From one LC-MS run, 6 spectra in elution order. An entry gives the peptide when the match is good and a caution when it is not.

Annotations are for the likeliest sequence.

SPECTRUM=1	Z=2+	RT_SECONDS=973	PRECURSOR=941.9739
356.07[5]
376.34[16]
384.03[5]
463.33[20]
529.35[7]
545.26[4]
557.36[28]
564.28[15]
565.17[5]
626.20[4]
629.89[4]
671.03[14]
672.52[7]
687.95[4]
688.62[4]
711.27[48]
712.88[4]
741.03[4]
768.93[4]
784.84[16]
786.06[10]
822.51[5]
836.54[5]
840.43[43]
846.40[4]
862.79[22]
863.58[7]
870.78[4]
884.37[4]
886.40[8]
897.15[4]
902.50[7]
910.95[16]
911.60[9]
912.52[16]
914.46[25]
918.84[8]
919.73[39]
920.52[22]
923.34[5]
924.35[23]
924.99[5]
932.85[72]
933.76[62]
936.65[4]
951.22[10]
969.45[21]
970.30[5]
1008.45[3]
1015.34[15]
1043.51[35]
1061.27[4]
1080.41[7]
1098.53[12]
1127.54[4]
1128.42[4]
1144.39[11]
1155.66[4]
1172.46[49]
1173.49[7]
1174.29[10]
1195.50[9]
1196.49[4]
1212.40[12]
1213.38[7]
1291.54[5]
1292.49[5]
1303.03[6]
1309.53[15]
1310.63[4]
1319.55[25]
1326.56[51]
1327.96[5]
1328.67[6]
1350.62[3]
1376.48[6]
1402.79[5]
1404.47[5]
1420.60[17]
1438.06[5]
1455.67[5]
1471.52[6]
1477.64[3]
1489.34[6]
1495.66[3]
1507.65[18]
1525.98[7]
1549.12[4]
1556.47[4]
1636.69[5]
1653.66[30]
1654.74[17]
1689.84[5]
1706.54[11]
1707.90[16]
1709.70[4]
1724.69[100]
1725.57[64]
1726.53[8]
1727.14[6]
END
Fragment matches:
mz,ion
376.34,y1+
463.33,y2+
529.35,a3+
557.36,b3+
564.28,y3+
565.17,y3+ isotope
711.27,y4+
822.51,y5-H2O+
840.43,y5+
886.40,a6+
914.46,b6+
932.85,parent-H2O++
969.45,y6+
970.30,y6+ isotope
1043.51,b7+
1098.53,y7+
1172.46,b8+
1173.49,b8+ isotope
1195.50,y8-NH3+
1196.49,y8-NH3+ isotope
1212.40,y8+
1213.38,y8+ isotope
1291.54,a9+
1309.53,y9-NH3+
1310.63,y9-NH3+ isotope
1319.55,b9+
1326.56,y9+
1420.60,b10+
1455.67,y10+
1507.65,b11+
ID: (tmt)-PTENNEEEFTSK(tmt)
Match probability: 99%
Protein: Eukaryotic translation initiation factor 5B (EIF5B, O60841)
Species: Homo sapiens
Neutral mass: 1881.933 Da
Order taken from the database: P1-T2

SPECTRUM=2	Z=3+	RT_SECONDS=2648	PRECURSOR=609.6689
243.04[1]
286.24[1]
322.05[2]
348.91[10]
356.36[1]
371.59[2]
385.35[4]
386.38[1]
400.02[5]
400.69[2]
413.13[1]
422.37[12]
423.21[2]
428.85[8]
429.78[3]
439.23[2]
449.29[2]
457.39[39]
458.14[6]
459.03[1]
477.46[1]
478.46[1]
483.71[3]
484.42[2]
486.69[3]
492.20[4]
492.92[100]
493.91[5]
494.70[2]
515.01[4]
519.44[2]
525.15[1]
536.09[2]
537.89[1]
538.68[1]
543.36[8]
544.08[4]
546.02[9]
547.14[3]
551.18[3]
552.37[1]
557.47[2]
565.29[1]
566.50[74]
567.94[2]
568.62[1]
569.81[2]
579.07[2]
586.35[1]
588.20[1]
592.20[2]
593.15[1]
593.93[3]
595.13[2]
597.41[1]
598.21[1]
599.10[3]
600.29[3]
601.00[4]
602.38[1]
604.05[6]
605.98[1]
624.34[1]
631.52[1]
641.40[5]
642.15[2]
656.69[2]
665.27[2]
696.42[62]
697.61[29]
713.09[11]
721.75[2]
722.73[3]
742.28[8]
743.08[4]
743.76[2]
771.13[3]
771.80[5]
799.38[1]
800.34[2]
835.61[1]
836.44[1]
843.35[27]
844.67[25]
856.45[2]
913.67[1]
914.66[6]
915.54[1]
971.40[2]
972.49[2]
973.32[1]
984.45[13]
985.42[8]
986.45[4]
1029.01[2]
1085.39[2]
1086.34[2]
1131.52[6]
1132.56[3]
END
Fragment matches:
mz,ion
348.91,y6++
422.37,y7++
428.85,b8++
457.39,b9++
492.92,b10++
543.36,y11++
546.02,b4+
547.14,b4+ isotope
566.50,b11++
641.40,y13++
665.27,b13++
696.42,y6+
697.61,y6+ isotope
713.09,b14-H2O++
742.28,b6+
843.35,y7+
856.45,b8+
971.40,y9+
984.45,b10+
985.42,b10+ isotope
1131.52,b11+
1132.56,b11+ isotope
ID: (tmt)-GSTAPVGGGAFPTIVE(-h2o)R
Match probability: 45%
Not ruled out: (tmt)-GSTAPVGGGAFPT(-h2o)IVER (40%)
These differ only in where the modification sits.
Protein: Protein disulfide-isomerase A6 (PDIA6, Q15084)
Species: Homo sapiens
Neutral mass: 1825.985 Da

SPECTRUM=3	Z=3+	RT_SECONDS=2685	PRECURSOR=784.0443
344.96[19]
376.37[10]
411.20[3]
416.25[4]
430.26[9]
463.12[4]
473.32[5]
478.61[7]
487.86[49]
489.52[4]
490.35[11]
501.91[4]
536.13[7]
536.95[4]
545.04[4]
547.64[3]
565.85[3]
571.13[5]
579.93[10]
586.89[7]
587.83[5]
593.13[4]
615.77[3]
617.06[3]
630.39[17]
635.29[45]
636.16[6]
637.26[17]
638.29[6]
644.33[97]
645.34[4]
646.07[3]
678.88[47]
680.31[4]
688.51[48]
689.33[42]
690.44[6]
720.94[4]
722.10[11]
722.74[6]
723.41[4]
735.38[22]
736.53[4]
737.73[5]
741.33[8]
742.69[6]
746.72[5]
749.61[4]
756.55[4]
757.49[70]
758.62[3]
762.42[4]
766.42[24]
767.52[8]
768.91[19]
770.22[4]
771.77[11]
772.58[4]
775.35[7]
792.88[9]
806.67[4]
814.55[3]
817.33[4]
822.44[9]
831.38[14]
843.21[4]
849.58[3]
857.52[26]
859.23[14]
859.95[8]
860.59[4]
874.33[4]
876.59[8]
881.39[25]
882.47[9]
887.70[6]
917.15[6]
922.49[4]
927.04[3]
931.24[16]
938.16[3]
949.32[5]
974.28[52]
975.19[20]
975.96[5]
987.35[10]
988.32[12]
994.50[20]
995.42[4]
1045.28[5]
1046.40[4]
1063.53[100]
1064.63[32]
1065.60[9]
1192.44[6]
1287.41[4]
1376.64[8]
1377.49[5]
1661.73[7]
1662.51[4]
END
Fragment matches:
mz,ion
344.96,b1+
376.37,y1+
430.26,b5++
487.86,b6++
490.35,y2+
579.93,b8++
593.13,b3+
635.29,b9-H2O++
637.26,y3+
638.29,y3+ isotope
644.33,b9++
678.88,b10++
688.51,y10++
722.10,b4+
735.38,b11++
766.42,y4+
767.52,y4+ isotope
792.88,b12++
831.38,a5+
857.52,b13++
859.23,b5+
881.39,y5+
882.47,y5+ isotope
931.24,b14++
974.28,b6+
975.19,b6+ isotope
988.32,b15++
994.50,y6+
995.42,y6+ isotope
1063.53,y7+
1064.63,y7+ isotope
1192.44,y8+
1287.41,b9+
1376.64,y10+
1377.49,y10+ isotope
ID: (tmt)-DTFEHDPSES(-h2o)IDEFNK(tmt)
Match probability: 85%
Protein: Bcl-2-associated transcription factor 1 (BCLAF1, Q9NYF8)
Species: Homo sapiens
Neutral mass: 2349.111 Da
Order taken from the database: T2-F3, P7-S8

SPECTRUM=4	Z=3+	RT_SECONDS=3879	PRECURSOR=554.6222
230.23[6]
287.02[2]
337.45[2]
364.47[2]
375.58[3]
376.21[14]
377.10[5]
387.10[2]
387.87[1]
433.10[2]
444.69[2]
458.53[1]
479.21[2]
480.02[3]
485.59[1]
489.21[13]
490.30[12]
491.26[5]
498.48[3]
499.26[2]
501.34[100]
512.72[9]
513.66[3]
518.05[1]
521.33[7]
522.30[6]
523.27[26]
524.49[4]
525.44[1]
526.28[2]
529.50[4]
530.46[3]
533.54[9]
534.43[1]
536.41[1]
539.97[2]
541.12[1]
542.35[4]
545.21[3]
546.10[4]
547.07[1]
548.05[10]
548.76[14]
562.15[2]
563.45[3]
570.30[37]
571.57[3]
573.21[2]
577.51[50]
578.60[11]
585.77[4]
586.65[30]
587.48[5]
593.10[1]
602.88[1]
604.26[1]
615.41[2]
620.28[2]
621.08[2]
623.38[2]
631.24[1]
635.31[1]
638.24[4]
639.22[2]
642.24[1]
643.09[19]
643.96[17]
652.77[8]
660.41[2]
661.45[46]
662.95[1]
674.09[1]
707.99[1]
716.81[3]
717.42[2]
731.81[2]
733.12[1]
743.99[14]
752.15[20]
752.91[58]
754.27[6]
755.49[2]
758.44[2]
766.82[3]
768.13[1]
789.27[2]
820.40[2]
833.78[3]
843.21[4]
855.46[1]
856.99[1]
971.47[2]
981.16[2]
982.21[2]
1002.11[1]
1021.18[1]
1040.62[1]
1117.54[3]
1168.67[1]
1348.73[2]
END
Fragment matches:
mz,ion
376.21,y1+
377.10,y1+ isotope
444.69,y5++
501.34,y6++
523.27,y2+
546.10,b3+
547.07,b3+ isotope
548.76,parent-H2O+++
570.30,b8++
660.41,y3+
661.45,b4+
789.27,y4+
ID: (tmt)-GMQDLVEDFK(tmt) + a sodium ion in place of a proton (+21.982 Da) (site open)
Match probability: 90%
Protein: Keratin, type II cytoskeletal 6A (KRT6A, P02538)
Species: Homo sapiens
Neutral mass: 1660.845 Da

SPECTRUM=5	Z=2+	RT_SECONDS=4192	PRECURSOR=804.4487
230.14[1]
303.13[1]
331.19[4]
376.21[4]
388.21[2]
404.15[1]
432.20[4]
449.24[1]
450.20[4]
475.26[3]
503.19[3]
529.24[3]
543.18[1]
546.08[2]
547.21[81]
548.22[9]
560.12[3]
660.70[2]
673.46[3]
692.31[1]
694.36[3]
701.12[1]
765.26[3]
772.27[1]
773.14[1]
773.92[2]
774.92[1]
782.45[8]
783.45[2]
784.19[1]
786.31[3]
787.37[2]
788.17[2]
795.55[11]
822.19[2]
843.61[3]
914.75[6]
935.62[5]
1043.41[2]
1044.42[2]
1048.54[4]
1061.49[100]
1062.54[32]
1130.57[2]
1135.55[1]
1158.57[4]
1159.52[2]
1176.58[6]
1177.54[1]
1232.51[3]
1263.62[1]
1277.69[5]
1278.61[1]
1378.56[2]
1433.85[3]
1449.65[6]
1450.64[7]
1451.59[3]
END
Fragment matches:
mz,ion
331.19,b1+
432.20,b2+
529.24,b3-H2O+
547.21,b3+
548.22,b3+ isotope
560.12,y5+
673.46,y6+
694.36,b4+
765.26,b5+
786.31,y7+
787.37,y7+ isotope
795.55,parent-H2O++
843.61,y8+
935.62,b7+
1048.54,b8+
1061.49,y10+
1062.54,y10+ isotope
1158.57,y11-H2O+
1176.58,y11+
1177.54,y11+ isotope
1277.69,y12+
1278.61,y12+ isotope
1433.85,b12+
ID: (tmt)-TTN(deam)FAGILSQGLR
Match probability: 99%
Protein: Poly [ADP-ribose] polymerase 1 (PARP1, P09874)
Species: Homo sapiens
Neutral mass: 1606.883 Da
Order taken from the database: S9-L12

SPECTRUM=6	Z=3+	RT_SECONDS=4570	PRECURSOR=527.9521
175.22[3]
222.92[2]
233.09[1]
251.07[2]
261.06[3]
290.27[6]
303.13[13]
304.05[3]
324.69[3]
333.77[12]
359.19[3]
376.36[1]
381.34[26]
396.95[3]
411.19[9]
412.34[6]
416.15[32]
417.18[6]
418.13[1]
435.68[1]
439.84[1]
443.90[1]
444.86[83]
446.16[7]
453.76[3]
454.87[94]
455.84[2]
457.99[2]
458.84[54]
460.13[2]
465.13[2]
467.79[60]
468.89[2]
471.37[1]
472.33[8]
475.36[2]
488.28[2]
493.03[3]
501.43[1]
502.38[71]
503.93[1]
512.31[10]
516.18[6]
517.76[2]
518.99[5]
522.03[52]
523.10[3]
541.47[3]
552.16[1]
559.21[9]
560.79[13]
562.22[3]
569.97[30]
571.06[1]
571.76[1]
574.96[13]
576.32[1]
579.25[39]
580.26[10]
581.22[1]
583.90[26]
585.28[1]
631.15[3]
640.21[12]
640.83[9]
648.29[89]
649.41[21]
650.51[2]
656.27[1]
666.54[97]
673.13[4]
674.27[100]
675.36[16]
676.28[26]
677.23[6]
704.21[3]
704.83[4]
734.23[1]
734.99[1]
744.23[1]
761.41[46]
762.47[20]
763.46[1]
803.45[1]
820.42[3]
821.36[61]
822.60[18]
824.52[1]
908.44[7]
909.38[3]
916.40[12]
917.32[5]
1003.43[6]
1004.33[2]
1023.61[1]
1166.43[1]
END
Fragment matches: no assignments
ID: unknown
Neutral mass: 1580.834 Da

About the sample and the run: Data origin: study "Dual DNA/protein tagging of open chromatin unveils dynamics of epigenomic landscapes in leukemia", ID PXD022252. Sample origin: Homo sapiens. Biotin-labelled nuclear lysates enriched on streptavidin beads, on-bead LysC/trypsin digestion, TMT labelling, pooling, basic reversed-phase fractionation into 24 fractions; nanoLC on Accucore C18, Orbitrap Fusion with SPS-MS3 TMT quantification. Experimental condition: material: nuclear lysate; extract: streptavidin enrichment of biotin-tagged chromatin proteins. Digestion of the proteins employed trypsin. Which instrument and fragmentation? LTQ Orbitrap and CID. Fragment m/z values are accurate only to about 0.5.